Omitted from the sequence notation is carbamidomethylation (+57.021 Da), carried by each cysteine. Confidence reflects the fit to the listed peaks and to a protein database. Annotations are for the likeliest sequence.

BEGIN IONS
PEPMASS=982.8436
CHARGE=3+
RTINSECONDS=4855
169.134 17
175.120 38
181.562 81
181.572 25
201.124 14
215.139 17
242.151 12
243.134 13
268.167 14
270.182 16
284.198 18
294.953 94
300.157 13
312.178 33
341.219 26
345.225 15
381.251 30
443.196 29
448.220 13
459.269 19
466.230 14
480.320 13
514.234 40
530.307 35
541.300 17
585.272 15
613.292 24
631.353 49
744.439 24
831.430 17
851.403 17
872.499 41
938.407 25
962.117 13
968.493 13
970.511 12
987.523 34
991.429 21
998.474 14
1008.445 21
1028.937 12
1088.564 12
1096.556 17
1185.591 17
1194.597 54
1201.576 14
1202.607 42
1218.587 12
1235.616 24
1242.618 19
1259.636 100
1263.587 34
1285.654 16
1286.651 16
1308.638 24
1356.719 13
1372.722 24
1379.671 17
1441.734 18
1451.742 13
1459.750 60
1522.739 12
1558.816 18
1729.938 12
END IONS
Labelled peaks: y11 at 1259.636, y13 at 1459.750, y5 at 631.353, y10 at 1202.607, y7 at 872.499, y1 at 175.120, y4 at 530.307, y8 at 987.523, internal PIK[Acetyl] at 381.251, y6 at 744.439, y12 at 1372.722, b23-H2O^2 at 1235.616, b9 at 1008.445, b9-NH3 at 991.429, y11-NH3 at 1242.618, y3 at 459.269, y13-H2O at 1441.734, y14 at 1558.816, internal IK[Acetyl] at 284.198, y10-NH3 at 1185.591, a2 at 215.139, internal K[Acetyl]V at 270.182, y2 at 345.225, internal SI at 201.124, internal PIK[Acetyl]V at 480.320, b2 at 243.134, y9 at 1088.564, internal QL at 242.151, b11 at 1218.587
Hits:
- ELASTFMNNPIK[Acetyl]VSIGNTDQLTANK[Acetyl]R	good, 90%
Modifications: acetylation on K12 and acetylation on K25
Elemental formula: C126H208N36O43S
Matched intensity: 49%
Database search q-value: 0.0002

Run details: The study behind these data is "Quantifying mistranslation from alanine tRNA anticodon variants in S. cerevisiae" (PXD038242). Species of origin: Saccharomyces cerevisiae. Sample conditions: material: cells; medium: medium lacking leucine and uracil. Peptides were generated by digestion with trypsin. Fragment spectra were generated by HCD and measured on Orbitrap Eclipse.